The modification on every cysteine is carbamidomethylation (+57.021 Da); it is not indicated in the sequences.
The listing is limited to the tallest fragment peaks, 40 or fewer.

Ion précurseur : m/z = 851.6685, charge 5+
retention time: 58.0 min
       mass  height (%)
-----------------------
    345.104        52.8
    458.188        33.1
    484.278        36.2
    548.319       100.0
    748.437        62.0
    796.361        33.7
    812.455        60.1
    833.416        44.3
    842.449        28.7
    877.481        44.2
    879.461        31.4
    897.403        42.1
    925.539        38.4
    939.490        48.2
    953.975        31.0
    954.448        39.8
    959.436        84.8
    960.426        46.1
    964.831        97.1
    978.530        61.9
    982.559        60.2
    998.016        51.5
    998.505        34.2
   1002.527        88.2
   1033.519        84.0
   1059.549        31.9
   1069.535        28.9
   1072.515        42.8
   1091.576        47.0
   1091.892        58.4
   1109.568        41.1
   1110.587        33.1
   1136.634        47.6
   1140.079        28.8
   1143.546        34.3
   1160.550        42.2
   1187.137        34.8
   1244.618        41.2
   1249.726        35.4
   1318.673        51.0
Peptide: TGKPLSVELGPGILGSIFDGIQRPLKDINEMTESIYIPR
Confidence: very likely
Modifications: none
Elemental formula: C191H313N49O58S
Theoretical neutral mass: 4253.2770 Da
Precursor error: +6.8 ppm
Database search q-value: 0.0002
Observed mass: 4253.306 Da
Order not shown by the fragments: T1-E8, P11-G12, G15-D19, G20-E30, S34-I35, Y36-R39
Fragment matches: y4+ at 548.319 | y6+ at 748.437 | y7+ at 877.481 | y8+ at 978.530 | y9+ at 1109.568 | y20++ at 1187.137 | y25+++ at 964.831 | y26+++ at 1002.527 | y29+++ at 1091.576 | y30+++ at 1110.587 | b8+ at 812.455 | b9+ at 925.539 | b10+ at 982.559 | b12+ at 1136.634 | b13+ at 1249.726

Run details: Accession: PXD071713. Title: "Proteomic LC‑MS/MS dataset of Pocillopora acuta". The sample comes from Pocillopora acuta. The sample: material: whole larvae (pool of 10); time: planula larva. Protease: trypsin. These are HCD spectra acquired on Q Exactive HF.